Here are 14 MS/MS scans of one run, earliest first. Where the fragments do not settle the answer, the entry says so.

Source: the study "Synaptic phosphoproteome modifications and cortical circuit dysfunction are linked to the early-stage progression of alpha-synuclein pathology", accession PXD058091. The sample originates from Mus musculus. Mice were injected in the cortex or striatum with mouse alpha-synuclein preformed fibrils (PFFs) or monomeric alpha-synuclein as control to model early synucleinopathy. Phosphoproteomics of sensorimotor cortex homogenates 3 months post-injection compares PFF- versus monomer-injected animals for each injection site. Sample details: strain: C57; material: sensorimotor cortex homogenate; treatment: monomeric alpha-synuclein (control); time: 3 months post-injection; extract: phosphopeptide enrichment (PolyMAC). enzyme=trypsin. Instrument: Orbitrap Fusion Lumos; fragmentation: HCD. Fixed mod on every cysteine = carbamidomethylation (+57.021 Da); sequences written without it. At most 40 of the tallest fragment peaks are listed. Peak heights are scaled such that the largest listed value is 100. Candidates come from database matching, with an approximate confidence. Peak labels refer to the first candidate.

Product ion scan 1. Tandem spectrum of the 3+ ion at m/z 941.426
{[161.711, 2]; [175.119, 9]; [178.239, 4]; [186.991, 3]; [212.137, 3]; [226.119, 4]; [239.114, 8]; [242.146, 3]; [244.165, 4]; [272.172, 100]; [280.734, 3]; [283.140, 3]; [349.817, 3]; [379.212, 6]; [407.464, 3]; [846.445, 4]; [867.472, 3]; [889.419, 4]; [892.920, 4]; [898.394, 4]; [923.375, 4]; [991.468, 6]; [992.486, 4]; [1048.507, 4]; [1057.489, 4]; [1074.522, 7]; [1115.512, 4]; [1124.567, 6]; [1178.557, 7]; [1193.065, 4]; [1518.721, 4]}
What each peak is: {"y1+": 175.119, "b2+": 226.119, "y2+": 272.172, "b3+": 283.140, "b15++": 898.394}
Peptide: QPGLLHLRS[Phospho]CGDLS[Phospho]TFS[Phospho]LTARPR 10% or QPGLLHLRS[Phospho]CGDLS[Phospho]TFSLT[Phospho]ARPR 10% or QPGLLHLRS[Phospho]CGDLST[Phospho]FS[Phospho]LTARPR 5% or QPGLLHLRS[Phospho]CGDLSTFS[Phospho]LT[Phospho]ARPR 5% or another sequence or form 70%

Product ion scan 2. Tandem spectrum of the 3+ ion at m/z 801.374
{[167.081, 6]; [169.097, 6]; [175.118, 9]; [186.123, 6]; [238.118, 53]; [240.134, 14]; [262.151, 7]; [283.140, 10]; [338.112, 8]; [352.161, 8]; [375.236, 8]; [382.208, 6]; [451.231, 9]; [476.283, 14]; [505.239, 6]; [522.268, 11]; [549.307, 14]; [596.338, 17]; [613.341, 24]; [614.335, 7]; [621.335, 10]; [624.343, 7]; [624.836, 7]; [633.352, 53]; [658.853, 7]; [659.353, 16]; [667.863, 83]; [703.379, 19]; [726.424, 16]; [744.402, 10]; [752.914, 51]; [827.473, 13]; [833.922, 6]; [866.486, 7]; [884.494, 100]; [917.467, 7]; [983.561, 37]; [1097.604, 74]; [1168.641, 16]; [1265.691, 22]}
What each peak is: no ion series assigned
Peptide: no peptide assigned

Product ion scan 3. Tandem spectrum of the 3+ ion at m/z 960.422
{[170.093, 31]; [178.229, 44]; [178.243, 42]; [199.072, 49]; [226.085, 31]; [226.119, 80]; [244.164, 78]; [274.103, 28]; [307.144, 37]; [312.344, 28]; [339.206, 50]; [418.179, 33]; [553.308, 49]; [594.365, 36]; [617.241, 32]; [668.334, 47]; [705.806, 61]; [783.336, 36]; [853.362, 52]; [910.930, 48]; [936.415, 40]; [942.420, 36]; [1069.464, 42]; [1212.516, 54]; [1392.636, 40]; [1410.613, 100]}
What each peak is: {"b2-NH3+": 199.072, "internal GES": 274.103, "y4+": 553.308, "y5+": 668.334, "y12++": 705.806, "y10+": 1212.516, "y12+": 1410.613}
Peptide: QSYGESPQLLS[Phospho]PTPTEGDQDDRSYK with an M+1 precursor 30% or QSYGES[Phospho]PQLLSPTPTEGDQDDRSYK with an M+1 precursor 15% or QSYGESPQLLSPT[Phospho]PTEGDQDDRSYK with an M+1 precursor 10% or another sequence or form 45%

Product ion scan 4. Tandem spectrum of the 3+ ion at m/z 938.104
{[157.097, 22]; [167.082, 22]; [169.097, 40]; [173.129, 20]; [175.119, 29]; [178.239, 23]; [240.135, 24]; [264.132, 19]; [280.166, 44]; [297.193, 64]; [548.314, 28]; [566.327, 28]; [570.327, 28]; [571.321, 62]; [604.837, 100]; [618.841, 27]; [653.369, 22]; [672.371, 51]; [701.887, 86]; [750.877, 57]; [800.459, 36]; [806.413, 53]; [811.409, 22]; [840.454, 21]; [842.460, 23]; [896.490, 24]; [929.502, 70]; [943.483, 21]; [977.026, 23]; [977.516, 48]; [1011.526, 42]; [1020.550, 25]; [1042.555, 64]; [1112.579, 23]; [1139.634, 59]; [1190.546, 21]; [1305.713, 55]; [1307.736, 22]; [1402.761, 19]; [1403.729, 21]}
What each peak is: {"internal PA": 169.097, "a2+": 173.129, "y1+": 175.119, "b3-H2O+": 280.166, "internal PAK": 297.193, "b6-H3PO4+": 566.327, "y10++": 570.327, "y5+": 571.321, "y11-H3PO4++": 604.837, "y12-H3PO4++": 653.369, "y6+": 672.371, "y13-H3PO4++": 701.887, "y13++": 750.877, "y7+": 800.459, "y8+": 929.502, "b9-H2O+": 943.483, "y10+": 1139.634, "y12-H3PO4+": 1305.713, "y13-H3PO4+": 1402.761}
Peptide: LSPAKS[Phospho]PSLSPS[Phospho]PPS[Phospho]PIEKTPLGER 20% or LSPAKS[Phospho]PSLS[Phospho]PSPPS[Phospho]PIEKTPLGER 20% or LS[Phospho]PAKSPSLSPS[Phospho]PPS[Phospho]PIEKTPLGER 15% or LS[Phospho]PAKSPSLS[Phospho]PSPPS[Phospho]PIEKTPLGER 10% or another sequence or form 35%

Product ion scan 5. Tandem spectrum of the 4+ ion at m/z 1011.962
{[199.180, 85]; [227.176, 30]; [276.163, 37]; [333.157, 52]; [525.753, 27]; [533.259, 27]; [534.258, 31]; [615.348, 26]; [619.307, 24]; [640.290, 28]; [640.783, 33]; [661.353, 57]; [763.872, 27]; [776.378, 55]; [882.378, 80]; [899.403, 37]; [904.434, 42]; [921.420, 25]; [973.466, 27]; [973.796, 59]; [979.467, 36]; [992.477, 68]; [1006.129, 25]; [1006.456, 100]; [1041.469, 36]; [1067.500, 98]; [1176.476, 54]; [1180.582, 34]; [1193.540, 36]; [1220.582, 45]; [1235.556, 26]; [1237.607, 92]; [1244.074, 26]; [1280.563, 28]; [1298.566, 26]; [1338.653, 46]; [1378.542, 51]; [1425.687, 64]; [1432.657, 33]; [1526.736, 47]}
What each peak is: {"a2+": 199.180, "b2+": 227.176, "y2+": 276.163, "y5+": 615.348, "y17-H3PO4++": 992.477, "y17++": 1041.469, "y21-H3PO4++": 1193.540, "y10+": 1220.582, "y22-H3PO4++": 1244.074, "y12+": 1432.657}
Peptide: IISANGCKVDNSSLTGESEPQTRS[Phospho]PDFTNENPLETR with an M+1 precursor 50% or IISANGCKVDNSSLTGESEPQT[Phospho]RSPDFTNENPLETR with an M+1 precursor 10% or another sequence or form 40%

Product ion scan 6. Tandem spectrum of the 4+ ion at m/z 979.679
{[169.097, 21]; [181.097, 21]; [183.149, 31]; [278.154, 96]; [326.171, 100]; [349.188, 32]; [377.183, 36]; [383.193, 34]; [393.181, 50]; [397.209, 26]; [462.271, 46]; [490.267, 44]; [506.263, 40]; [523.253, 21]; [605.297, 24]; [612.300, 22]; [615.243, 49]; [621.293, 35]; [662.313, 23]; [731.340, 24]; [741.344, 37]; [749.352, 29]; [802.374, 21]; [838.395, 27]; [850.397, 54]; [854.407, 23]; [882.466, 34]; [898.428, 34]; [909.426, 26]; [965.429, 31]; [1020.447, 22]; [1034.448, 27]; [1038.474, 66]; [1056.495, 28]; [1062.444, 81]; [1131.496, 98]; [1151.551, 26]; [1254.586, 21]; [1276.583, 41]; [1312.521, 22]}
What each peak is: {"internal PA": 169.097, "y2+": 278.154, "b4-H2O+": 377.183, "y3+": 393.181, "b5-H2O+": 490.267, "y4+": 506.263, "b6-NH3+": 605.297, "y10++": 615.243, "y5+": 621.293, "b7-NH3+": 662.313, "y6-H2O+": 731.340, "y6+": 749.352, "y7+": 850.397, "y8+": 965.429, "y9-H3PO4+": 1034.448, "y10-H3PO4+": 1131.496, "y11-H3PO4+": 1312.521}
Peptide: EPAPLNGSAAELPATKEENQTGPTTT[Phospho]PS[Phospho]DTQDLDMK with an M+1 precursor 35% or EPAPLN[Deamidated]GS[Phospho]AAELPATKEENQTGPTTTPS[Phospho]DTQDLDMK 20% or EPAPLNGS[Phospho]AAELPATKEENQTGPTTTPS[Phospho]DTQDLDMK with an M+1 precursor 10% or another sequence or form 35%

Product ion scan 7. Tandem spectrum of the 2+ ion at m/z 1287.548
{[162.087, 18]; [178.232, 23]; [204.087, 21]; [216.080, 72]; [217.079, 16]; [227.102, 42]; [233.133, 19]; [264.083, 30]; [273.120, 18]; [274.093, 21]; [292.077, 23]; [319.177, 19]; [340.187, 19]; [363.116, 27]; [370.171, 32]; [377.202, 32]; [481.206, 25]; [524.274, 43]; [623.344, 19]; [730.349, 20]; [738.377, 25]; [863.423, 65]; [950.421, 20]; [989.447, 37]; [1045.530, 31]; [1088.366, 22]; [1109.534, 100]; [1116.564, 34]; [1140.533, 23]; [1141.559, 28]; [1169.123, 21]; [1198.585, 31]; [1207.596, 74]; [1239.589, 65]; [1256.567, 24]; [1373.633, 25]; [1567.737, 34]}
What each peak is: {"b2+": 227.102, "y3+": 377.202, "b5-H2O+": 481.206, "y4+": 524.274, "y5+": 623.344, "y6+": 738.377}
Peptide: EPSGQPEDSPEAETS[Phospho]TLDVFTEK with an M+1 precursor 25% or EPSGQPEDSPEAETST[Phospho]LDVFTEK with an M+1 precursor 15% or EPSGQPEDSPEAET[Phospho]STLDVFTEK with an M+1 precursor 10% or another sequence or form 50%

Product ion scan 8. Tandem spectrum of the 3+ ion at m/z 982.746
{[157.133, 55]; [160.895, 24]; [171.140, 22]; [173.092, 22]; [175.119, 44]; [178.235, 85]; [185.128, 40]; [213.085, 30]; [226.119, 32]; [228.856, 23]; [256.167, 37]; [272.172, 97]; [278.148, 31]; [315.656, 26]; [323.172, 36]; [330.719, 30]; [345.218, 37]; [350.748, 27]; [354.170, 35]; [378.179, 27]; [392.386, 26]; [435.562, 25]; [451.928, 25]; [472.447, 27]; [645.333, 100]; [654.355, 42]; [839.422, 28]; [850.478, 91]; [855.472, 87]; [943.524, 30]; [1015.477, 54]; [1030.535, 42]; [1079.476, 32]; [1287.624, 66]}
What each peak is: no ion series assigned
Peptide: no peptide assigned

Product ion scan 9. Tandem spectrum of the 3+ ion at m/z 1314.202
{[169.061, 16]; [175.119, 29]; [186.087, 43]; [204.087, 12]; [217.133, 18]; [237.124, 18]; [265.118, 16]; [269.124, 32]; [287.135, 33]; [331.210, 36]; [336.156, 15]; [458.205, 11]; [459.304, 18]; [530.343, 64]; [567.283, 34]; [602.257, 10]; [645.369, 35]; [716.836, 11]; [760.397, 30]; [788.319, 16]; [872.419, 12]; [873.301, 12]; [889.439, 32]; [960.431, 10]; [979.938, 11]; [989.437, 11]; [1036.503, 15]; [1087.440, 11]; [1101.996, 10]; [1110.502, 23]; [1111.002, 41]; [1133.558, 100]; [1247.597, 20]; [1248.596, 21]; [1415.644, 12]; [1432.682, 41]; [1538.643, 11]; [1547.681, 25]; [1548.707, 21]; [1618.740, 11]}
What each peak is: {"b2-NH3+": 169.061, "y1+": 175.119, "b2+": 186.087, "internal TY-CO": 237.124, "internal TY": 265.118, "b3-H2O+": 269.124, "b3+": 287.135, "y3+": 331.210, "internal TYA": 336.156, "y4+": 459.304, "y5+": 530.343, "y10++": 567.283, "internal PFGGNE": 602.257, "y6+": 645.369, "y14++": 716.836, "y7+": 760.397, "y8-NH3+": 872.419, "y8+": 889.439, "y20-NH3++": 979.938, "y9+": 1036.503, "y22-NH3++": 1101.996, "y22++": 1110.502, "y22++ isotope": 1111.002, "y10+": 1133.558, "y11+": 1247.597, "y11+ isotope": 1248.596, "y14-NH3+": 1415.644, "y14+": 1432.682, "y16+": 1618.740}
Peptide: GQTYAT[Phospho]EWSDDESGNPFGGNEAN[Deamidated]GGANPFEDDAKGVR 90%

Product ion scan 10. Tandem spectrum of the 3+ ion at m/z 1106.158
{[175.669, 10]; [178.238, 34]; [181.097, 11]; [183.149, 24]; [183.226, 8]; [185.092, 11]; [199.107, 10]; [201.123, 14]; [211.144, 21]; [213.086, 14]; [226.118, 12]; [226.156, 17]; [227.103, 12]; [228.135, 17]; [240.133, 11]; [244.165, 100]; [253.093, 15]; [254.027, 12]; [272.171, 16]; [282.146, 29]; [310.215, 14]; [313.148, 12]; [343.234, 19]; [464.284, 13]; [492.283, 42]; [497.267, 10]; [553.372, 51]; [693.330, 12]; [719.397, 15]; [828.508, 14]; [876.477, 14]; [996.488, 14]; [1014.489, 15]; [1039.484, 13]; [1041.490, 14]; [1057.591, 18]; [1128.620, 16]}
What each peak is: {"y2-H2O+": 226.156, "b2+": 228.135, "y2+": 244.165, "internal PIV": 310.215, "y3+": 343.234, "y5+": 553.372, "y7+": 828.508, "y9+": 1057.591}
Peptide: VQPPS[Phospho]PLPSSIDSNS[Phospho]S[Phospho]PEEATQFQPIVPK 10% or VQPPS[Phospho]PLPS[Phospho]SIDSNSS[Phospho]PEEATQFQPIVPK 5% or VQPPSPLPS[Phospho]SIDSNS[Phospho]S[Phospho]PEEATQFQPIVPK 5% or VQPPSPLPSS[Phospho]IDSNS[Phospho]S[Phospho]PEEATQFQPIVPK 5% or another sequence or form 75%

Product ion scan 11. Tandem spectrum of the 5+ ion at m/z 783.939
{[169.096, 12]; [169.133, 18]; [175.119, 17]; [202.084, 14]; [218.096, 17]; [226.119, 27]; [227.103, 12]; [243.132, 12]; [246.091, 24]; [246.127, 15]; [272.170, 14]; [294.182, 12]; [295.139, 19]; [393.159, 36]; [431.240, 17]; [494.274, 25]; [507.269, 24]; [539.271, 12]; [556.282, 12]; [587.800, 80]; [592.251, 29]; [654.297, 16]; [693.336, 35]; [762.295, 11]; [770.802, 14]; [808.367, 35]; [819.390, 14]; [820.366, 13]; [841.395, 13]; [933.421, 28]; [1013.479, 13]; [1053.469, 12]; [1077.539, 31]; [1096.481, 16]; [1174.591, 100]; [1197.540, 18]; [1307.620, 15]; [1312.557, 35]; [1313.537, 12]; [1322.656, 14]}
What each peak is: {"internal PQ": 226.119, "y2+": 294.182, "y3+": 431.240, "b5-H3PO4+": 494.274, "b11-H3PO4++": 587.800, "b5+": 592.251, "y6+": 819.390, "y7+": 933.421, "y8+": 1096.481, "b11-H3PO4+": 1174.591, "y9+": 1197.540, "y10+": 1312.557, "y21-NH3++": 1313.537}
Peptide: AKS[Phospho]PQPPVEEEDEHFDDTVVCLDTYNCDLHFK with an M+1 precursor 90%

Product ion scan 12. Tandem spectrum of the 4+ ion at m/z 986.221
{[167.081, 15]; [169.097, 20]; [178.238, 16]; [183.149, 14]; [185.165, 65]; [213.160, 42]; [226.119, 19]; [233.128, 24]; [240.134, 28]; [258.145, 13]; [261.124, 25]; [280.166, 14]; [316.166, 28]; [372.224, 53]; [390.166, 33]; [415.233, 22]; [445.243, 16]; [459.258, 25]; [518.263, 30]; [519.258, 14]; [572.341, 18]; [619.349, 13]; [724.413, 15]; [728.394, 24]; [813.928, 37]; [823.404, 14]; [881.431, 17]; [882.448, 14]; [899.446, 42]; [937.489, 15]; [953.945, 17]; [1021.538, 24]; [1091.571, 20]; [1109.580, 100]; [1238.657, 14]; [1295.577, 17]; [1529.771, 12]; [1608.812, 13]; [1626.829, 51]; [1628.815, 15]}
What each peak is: {"internal PA": 169.097, "a2+": 185.165, "b2+": 213.160, "internal PQ": 226.119, "internal PY-CO": 233.128, "y2-NH3+": 258.145, "internal PY": 261.124, "internal PAF": 316.166, "y3+": 372.224, "internal PYE": 390.166, "internal PAFV": 415.233, "b4-H3PO4+": 445.243, "y4+": 459.258, "internal PYEK": 518.263, "y5+": 572.341, "y11++": 619.349, "internal PYEKPL": 728.394, "y14++": 813.928, "y8-H2O+": 881.431, "y24+++": 882.448, "y8+": 899.446, "y10-H2O+": 1091.571, "y10+": 1109.580, "y13+": 1529.771, "y14-H2O+": 1608.812, "y14+": 1626.829}
Peptide: VLYS[Phospho]PIS[Phospho]PLS[Phospho]PGHALEPAFVPYEKPLPDDISPQK 85% or another sequence or form 15%

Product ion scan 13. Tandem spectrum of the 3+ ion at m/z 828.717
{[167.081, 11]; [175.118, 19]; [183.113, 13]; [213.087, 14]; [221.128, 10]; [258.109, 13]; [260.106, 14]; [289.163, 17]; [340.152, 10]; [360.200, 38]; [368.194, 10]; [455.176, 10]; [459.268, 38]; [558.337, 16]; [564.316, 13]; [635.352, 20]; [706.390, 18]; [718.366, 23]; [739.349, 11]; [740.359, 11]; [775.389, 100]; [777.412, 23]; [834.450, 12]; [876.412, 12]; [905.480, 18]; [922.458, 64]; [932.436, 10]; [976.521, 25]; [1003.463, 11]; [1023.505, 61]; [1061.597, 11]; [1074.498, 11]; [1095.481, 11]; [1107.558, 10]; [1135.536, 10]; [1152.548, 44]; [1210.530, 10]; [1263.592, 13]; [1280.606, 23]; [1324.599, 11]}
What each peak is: {"y1+": 175.118, "y14-H3PO4++": 718.366, "y8-H3PO4+": 834.450, "y9-H3PO4+": 905.480, "y8+": 932.436, "y10-H3PO4+": 976.521, "y9+": 1003.463, "y10+": 1074.498, "b22-H2O++": 1095.481, "b13-NH3+": 1263.592, "b13+": 1280.606}
Peptide: GPAPSPMPQSRSSEAAHGAT[Phospho]LPTR with an M+1 precursor 30% or GPAPSPMPQSRSSEAAHGATLPT[Phospho]R with an M+1 precursor 25% or GPAPSPMPQ[Deamidated]SRSSEAAHGATLPT[Phospho]R 25% or another sequence or form 20%

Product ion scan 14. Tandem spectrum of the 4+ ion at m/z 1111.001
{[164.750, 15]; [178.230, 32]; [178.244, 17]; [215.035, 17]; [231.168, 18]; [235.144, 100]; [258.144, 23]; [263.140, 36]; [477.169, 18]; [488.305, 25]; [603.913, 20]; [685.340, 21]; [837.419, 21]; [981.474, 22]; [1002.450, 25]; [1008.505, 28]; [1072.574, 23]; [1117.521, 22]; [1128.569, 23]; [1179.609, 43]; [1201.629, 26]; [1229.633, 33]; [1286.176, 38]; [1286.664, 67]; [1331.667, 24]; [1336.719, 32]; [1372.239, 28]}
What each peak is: {"a2+": 235.144, "y2-H2O+": 258.144, "b2+": 263.140, "y4+": 488.305, "y10+": 1072.574, "y11+": 1201.629, "y23++": 1229.633, "y24++": 1286.176}
Peptide: YVEDTDGS[Phospho]S[Phospho]PEDLMAVLTGAEEKGIVDKEEGDVLEAVLEK with an M+1 precursor 35% or YVEDT[Phospho]DGSS[Phospho]PEDLMAVLTGAEEKGIVDKEEGDVLEAVLEK with an M+1 precursor 20% or another sequence or form 45%